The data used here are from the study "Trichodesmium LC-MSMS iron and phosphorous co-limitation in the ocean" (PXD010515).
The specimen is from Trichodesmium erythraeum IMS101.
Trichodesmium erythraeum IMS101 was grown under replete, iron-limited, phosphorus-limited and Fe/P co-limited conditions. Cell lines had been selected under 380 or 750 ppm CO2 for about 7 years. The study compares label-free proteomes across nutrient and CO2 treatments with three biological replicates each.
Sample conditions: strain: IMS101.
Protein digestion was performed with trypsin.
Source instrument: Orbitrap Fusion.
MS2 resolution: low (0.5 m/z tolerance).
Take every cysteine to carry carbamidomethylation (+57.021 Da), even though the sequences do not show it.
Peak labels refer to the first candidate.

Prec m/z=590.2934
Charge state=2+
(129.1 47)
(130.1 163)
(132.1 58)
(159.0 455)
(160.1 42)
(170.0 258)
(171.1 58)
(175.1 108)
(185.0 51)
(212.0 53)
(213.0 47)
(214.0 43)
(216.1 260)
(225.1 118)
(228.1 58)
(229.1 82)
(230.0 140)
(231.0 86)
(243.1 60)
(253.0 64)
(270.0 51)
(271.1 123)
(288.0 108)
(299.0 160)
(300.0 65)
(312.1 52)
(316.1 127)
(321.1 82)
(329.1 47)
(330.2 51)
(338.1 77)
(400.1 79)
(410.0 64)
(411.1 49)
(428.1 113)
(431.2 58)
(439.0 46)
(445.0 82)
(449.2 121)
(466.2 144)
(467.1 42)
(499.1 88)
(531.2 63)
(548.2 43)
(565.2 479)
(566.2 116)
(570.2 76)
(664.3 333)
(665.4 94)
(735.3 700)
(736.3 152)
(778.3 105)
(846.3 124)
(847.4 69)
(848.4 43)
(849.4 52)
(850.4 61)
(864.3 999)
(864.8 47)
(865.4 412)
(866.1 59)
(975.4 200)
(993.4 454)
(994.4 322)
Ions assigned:
y1	175.1
y2	338.1
y3	466.2
y4	565.2
y5	664.3
y6	735.3
y7	864.3
y8	993.4
b2	316.1
b3	445.0
y2-NH3	321.1
y3-NH3	449.2
y4-NH3	548.2
y7-H2O	846.3
y8-H2O	975.4
b2-NH3	299.0
a2	288.0
y3 13C	467.1
y4 13C	566.2
y5 13C	665.4
y6 13C	736.3
y8 13C	994.4
Putative peptide: WEEAVVQYR - 99%
Mods: none
Formula: C54H78N14O16
Calculated mass: 1178.5720 Da
Error: +0.2 ppm
Matched intensity: 56%
Backbone bonds with an ion: 8 of 8
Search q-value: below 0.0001
Species: Trichodesmium erythraeum
Measured neutral mass: 1178.572 Da